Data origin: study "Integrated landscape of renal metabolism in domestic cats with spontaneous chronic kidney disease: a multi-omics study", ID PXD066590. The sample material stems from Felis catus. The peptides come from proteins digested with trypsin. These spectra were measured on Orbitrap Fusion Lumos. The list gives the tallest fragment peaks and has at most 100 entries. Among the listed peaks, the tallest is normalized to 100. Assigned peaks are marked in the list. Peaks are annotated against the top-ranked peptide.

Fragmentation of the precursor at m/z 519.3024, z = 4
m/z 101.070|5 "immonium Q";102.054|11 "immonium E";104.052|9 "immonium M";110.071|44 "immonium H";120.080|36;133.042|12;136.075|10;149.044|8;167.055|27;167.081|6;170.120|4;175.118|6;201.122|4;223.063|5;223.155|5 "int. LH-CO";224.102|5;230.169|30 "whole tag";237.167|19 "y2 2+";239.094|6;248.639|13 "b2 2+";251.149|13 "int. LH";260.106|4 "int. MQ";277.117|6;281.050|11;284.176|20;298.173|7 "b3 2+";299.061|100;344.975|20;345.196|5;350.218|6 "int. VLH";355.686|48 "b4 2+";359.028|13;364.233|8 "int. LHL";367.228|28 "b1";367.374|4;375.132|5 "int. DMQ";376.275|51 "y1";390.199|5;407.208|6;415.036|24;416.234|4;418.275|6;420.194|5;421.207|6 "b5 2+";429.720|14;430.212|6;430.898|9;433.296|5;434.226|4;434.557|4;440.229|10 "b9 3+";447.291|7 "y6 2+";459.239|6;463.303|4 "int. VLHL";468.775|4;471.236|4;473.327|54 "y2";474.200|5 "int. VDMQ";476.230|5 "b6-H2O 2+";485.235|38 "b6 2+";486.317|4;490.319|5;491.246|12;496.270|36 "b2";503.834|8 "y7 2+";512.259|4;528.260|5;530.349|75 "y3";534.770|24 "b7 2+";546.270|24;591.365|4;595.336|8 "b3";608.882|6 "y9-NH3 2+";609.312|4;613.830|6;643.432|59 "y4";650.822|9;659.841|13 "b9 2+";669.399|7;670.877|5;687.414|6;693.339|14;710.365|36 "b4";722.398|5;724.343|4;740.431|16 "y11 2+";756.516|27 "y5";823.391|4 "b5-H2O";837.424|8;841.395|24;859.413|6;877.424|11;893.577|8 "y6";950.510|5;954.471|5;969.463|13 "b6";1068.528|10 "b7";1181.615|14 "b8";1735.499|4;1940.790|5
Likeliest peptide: [TMT6plex]-HEVDMQVLHLLGPK[TMT6plex] 99%
Modifications: a TMT 6/10/11-plex tag on the N-terminus and a TMT 6/10/11-plex tag on K14
Theoretical neutral mass: 2073.1811 Da
Mass error: -0.3 ppm
Intensity explained: 57%
Bond coverage: 13 of 13
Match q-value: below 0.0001
Protein match: glutamine--tRNA ligase (QARS1, A0ABI8ASW9)
Neutral mass: 2073.180 Da